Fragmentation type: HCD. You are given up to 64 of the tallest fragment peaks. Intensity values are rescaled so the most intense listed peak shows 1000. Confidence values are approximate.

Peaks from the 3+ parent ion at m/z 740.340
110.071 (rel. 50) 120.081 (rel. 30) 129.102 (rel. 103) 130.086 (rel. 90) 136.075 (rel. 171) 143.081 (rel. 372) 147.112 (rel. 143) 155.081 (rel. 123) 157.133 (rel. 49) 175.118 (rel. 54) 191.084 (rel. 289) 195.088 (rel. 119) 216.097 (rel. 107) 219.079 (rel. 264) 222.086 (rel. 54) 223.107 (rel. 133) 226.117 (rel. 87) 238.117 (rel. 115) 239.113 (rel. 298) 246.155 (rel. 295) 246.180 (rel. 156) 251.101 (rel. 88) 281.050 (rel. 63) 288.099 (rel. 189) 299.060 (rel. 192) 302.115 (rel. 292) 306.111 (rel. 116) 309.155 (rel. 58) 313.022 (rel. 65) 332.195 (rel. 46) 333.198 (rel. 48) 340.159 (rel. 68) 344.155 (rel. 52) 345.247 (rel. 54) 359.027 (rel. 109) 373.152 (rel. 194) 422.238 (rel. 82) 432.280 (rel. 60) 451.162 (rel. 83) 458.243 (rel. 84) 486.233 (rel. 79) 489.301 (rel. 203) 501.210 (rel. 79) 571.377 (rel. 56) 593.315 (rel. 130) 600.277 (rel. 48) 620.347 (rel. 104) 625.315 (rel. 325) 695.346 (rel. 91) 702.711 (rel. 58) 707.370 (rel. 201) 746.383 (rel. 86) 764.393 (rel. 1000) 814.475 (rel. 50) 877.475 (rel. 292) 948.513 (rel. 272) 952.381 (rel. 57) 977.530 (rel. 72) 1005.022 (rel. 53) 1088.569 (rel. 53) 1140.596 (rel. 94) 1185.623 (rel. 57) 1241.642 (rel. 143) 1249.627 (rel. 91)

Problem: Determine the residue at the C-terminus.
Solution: Lysine, written K.

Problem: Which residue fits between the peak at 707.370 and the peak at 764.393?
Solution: The gap equals 57.023 and corresponds to glycine (G), which has a residue mass of 57.021.

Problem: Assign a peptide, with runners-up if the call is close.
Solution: SMSYSQQGTPGM[+15.9949]ALGSMGSVVK
Match confidence: confident

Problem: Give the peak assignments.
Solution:
147.112	y1
246.180	y2
345.247	y3
432.280	y4
489.301	y5
620.347	y6
707.370	y7
764.393	y8
877.475	y9
948.513	y10
1249.627	y13
625.315	y13^2+
219.079	b2
306.111	b3
129.102	y1-18
130.086	y1-17
746.383	y8-18
1088.569	y12-64
1185.623	y13-64
593.315	y13-64^2+
695.346	y15-18^2+
288.099	b3-18
451.162	b4-18
952.381	b9-18
191.084	a2
155.081	internal PG
216.097	internal SQ
223.107	internal SY-28
251.101	internal SY
302.115	internal PGM[+15.9949]
344.155	internal SQQ
373.152	internal PGM[+15.9949]A
486.233	internal PGM[+15.9949]AL
136.075	imm. Y

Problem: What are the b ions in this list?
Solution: b2 and b3.

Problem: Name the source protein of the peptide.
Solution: Transcription factor SOX-2 (SOX2, P48431), residues 224 to 245.

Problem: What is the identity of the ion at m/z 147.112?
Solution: Peak at m/z 147.112, assigned y1: the last residue (K), charge 1+.